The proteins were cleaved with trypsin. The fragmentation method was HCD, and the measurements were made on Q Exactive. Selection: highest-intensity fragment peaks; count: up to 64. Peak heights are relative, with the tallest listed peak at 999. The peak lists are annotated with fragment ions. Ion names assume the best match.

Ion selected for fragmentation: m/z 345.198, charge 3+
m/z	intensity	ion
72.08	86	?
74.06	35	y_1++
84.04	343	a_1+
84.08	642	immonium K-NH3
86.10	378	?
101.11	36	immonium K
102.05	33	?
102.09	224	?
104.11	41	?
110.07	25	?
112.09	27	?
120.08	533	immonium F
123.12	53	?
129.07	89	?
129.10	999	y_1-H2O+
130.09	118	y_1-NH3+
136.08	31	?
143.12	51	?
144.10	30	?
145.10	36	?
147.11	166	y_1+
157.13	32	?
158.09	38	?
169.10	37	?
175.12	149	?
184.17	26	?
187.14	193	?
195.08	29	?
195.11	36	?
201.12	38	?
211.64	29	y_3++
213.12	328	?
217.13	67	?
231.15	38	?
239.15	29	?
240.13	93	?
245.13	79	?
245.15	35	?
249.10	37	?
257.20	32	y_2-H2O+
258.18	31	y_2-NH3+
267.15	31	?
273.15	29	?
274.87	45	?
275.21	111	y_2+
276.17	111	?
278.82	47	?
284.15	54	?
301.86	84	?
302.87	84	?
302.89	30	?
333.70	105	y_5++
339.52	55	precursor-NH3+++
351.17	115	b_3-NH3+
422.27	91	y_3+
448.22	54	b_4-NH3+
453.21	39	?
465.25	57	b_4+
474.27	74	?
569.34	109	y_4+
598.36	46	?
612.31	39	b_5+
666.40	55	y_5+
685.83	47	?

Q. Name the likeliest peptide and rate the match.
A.
* [Gln->pyro-Glu]-QQKPFFKK - confident

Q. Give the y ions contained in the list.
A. y1, y2, y3, y4 and y5.

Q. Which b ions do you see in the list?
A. b4 and b5.

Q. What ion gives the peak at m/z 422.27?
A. The signal at m/z 422.27 is annotated y_3+: the last 3 residues (FKK), charge 1+.

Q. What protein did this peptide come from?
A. Titin (Ttn, A2ASS6), residues 1706 to 1713.